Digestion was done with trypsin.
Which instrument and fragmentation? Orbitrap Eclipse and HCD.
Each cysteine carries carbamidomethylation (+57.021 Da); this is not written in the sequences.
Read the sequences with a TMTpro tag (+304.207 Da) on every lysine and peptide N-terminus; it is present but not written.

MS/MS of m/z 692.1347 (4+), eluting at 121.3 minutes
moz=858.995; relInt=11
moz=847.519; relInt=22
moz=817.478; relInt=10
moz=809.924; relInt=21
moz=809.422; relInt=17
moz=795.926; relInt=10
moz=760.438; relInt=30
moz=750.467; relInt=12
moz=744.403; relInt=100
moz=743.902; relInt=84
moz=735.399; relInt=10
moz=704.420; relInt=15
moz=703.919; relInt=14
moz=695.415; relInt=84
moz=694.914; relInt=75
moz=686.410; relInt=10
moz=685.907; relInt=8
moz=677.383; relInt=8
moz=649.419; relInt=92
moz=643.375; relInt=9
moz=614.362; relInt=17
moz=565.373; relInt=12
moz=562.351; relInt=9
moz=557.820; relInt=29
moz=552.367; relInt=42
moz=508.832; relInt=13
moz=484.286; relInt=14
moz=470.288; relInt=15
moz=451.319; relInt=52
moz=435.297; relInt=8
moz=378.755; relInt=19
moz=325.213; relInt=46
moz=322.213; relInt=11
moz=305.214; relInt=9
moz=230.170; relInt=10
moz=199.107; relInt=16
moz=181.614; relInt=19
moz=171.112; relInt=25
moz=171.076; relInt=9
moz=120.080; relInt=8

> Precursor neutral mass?
Taking the proton mass 1.00728 off the m/z and then multiplying by 4 gives 2764.510 Da.

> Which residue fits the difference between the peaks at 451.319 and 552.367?
The step is 101.048; threonine (T) has residue mass 101.048 and matches it.

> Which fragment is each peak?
{"451.319": "y1 +K", "552.367": "y2 +T", "649.419": "y3 +P", "325.213": "y3++", "750.467": "y4 +T", "847.519": "y5 +P", "484.286": "b5++", "557.820": "b6++ +F", "614.362": "b7++ +L", "743.902": "b10++ +GSD", "809.422": "b11++ +M", "322.213": "b3-H3PO4++", "378.755": "b4-H3PO4++", "435.297": "b5-H3PO4++", "508.832": "b6-H3PO4++", "565.373": "b7-H3PO4++", "677.383": "b9-H2O++", "694.914": "b10-H3PO4++", "760.438": "b11-H3PO4++", "171.112": "int. LG", "199.107": "int. PT", "120.080": "imm. F", "305.214": "whole tag", "695.415": "b10-H3PO4++ isotope", "744.403": "b10++ isotope", "809.924": "b11++ isotope"}

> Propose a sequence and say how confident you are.
RLS(ph)LLFLGSDMITSPTPTK
ID confidence: secure

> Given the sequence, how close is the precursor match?
The expected m/z is 692.1347, making the error +0.1 ppm.

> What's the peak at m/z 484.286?
At m/z 484.286 the ion is b5++, which denotes the first 5 residues (RLSLL), charge 2+.